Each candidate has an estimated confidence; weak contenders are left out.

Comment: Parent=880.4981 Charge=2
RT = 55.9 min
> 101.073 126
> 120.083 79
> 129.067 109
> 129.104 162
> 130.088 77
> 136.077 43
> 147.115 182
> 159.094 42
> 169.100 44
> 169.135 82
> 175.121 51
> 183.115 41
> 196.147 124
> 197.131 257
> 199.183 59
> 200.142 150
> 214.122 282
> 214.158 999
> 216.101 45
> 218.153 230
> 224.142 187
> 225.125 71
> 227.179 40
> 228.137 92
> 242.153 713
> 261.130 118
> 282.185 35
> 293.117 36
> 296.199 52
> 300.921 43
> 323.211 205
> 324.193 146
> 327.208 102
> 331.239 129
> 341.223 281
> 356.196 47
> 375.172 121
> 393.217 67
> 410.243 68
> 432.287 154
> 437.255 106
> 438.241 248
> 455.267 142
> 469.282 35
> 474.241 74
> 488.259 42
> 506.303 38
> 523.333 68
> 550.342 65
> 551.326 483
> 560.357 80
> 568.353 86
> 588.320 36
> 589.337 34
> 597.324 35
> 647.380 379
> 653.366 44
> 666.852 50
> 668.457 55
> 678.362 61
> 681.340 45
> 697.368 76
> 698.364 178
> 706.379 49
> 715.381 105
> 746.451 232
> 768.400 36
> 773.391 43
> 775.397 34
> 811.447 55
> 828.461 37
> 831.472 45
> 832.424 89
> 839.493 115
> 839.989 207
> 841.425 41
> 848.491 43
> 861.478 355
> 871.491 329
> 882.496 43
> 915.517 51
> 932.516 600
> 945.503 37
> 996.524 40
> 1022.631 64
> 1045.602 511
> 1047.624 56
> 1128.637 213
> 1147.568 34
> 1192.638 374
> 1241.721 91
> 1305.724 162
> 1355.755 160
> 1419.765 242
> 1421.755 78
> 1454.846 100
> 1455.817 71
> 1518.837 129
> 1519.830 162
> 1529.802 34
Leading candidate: QIVNLM(ox)LADVSQTLAK
Assignment confidence: secure, 99%
PTMs: oxidation on M6
Theoretical neutral mass: 1758.9550 Da
Intensity explained: 75%
Backbone bonds with an ion: 13 of 15
Protein's organism: Leuconostoc gelidum
Precursor neutral mass: 1758.982 Da
Order taken from the database: Q1-I2, S11-Q12
Labelled peaks: 101.073 is a1; 129.104 is y1-H2O; 130.088 is y1-NH3; 147.115 is y1; 200.142 is y2-H2O; 214.122 is int(VN); 214.158 is a2; 216.101 is int(SQ); 218.153 is y2; 224.142 is b2-H2O; 225.125 is b2-NH3; 228.137 is int(NL); 242.153 is b2; 261.130 is int(LM(ox)); 323.211 is b3-H2O; 324.193 is b3-NH3; 327.208 is int(IVN); 331.239 is y3; 341.223 is b3; 375.172 is int(NLM(ox)); 432.287 is y4; 437.255 is b4-H2O; 438.241 is b4-NH3; 455.267 is b4; 474.241 is int(VNLM(ox)); 488.259 is int(NLM(ox)L); 550.342 is b5-H2O; 551.326 is b5-NH3; 568.353 is b5; 647.380 is y6; 653.366 is y12^2; 698.364 is b6-NH3; 746.451 is y7; 811.447 is b7-NH3; 848.491 is parent-CH4SO^2; 861.478 is y8; 871.491 is parent-H2O^2; 932.516 is y9; 996.524 is b9-H2O; 1045.602 is y10; 1128.637 is y11-CH4SO; 1192.638 is y11; 1241.721 is y12-CH4SO; 1305.724 is y12; 1419.765 is y13; 1454.846 is y14-CH4SO; 1518.837 is y14; 1519.830 is y14 isotope

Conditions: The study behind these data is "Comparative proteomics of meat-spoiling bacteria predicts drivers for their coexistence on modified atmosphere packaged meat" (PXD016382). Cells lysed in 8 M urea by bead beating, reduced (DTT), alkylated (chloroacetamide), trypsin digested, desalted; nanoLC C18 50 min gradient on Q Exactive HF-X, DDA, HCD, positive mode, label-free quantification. Recorded for this sample: material: bacterial cells; medium: meat simulation medium; time: exponential growth phase. Proteolytic enzyme: trypsin. The mass spectrometer used was Q Exactive HF-X, with HCD as the fragmentation method.